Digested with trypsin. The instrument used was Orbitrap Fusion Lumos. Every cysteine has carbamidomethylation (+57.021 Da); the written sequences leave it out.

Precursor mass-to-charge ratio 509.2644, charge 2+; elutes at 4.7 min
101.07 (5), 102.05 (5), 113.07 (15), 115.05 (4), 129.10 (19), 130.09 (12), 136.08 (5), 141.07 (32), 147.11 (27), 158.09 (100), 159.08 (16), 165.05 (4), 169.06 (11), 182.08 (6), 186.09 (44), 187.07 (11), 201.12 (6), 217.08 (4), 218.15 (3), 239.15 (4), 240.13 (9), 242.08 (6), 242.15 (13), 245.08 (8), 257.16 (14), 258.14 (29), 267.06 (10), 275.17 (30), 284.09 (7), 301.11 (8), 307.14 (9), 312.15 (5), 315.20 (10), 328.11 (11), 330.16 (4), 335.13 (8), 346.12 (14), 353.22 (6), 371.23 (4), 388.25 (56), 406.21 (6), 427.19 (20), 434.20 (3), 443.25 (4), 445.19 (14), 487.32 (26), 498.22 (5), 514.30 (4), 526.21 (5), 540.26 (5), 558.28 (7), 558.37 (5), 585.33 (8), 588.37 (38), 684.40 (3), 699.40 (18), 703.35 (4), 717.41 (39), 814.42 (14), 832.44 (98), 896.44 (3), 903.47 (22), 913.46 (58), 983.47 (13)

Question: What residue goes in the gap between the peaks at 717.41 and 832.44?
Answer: Gap: 115.03 | Match: aspartate (D) | Residue mass: 115.03

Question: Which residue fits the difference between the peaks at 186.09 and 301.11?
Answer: That is a gap of 115.02, so it matches aspartate (D) (residue mass 115.03).

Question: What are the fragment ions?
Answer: 147.11: y1+ +K, 275.17: y2+ +Q, 388.25: y3+ +L, 487.32: y4+ +V, 588.37: y5+ +T, 717.41: y6+ +E, 832.44: y7+ +D, 903.47: y8+ +A, 186.09: b2+ +NA, 301.11: b3+ +D, 129.10: y1-H2O+, 130.09: y1-NH3+, 257.16: y2-H2O+, 258.14: y2-NH3+, 371.23: y3-NH3+, 699.40: y6-H2O+, 814.42: y7-H2O+, 169.06: b2-NH3+, 284.09: b3-NH3+, 158.09: a2+, 159.08: int AD-CO, 187.07: int AD, 201.12: int TV, 217.08: int DE-CO, 242.15: int LQ, 245.08: int DE, 312.15: int ETV-H2O, 328.11: int DET-H2O, 330.16: int ETV, 346.12: int DET, 443.25: int ETVL, 445.19: int DETV, 101.07: Imm-Q, 102.05: Imm-E

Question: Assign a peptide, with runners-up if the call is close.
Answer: NADETVLQK
ID confidence: 0.99

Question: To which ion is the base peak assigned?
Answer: The identity of the m/z 158.09 peak is a2+: the first 2 residues (NA), charge 1+, minus CO.

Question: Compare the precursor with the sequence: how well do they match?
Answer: Calculated m/z: 509.2642; error: +0.4 ppm.

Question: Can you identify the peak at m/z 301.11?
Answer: mz=301.11; ion=b3+; description=the first 3 residues (NAD), charge 1+